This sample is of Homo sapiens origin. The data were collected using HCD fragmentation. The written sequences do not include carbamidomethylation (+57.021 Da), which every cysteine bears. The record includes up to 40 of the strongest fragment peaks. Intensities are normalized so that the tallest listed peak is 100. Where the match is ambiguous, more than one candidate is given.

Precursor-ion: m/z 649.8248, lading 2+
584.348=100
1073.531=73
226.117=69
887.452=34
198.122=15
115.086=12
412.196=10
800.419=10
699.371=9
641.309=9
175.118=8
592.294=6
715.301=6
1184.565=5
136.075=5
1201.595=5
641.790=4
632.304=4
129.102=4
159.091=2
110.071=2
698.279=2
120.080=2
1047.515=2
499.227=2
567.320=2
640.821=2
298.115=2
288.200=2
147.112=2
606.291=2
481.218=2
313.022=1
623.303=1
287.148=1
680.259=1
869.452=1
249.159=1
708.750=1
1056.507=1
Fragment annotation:
m/z 159.091: immonium W
m/z 175.118: y1
m/z 198.122: a2
m/z 226.117: b2
m/z 288.200: y2
m/z 412.196: b3
m/z 481.218: b4-H2O
m/z 499.227: b4
m/z 567.320: y5-NH3
m/z 584.348: y5
m/z 592.294: y10-H2O++
m/z 640.821: precursor-H2O++
m/z 641.309: precursor-NH3++
m/z 698.279: b6-NH3
m/z 699.371: y6
m/z 715.301: b6
m/z 800.419: y7
m/z 887.452: y8
m/z 1056.507: y9-NH3
m/z 1073.531: y9
m/z 1184.565: y10-NH3
m/z 1201.595: y10
Sequences that fit:
- PQWSTDPAQIR | 99%
PTMs: none
Formula: C57H87N17O18
Mass error: -5.0 ppm
Bond coverage: 8 of 10
Species: Homo sapiens
Order not shown by the fragments: P7-Q9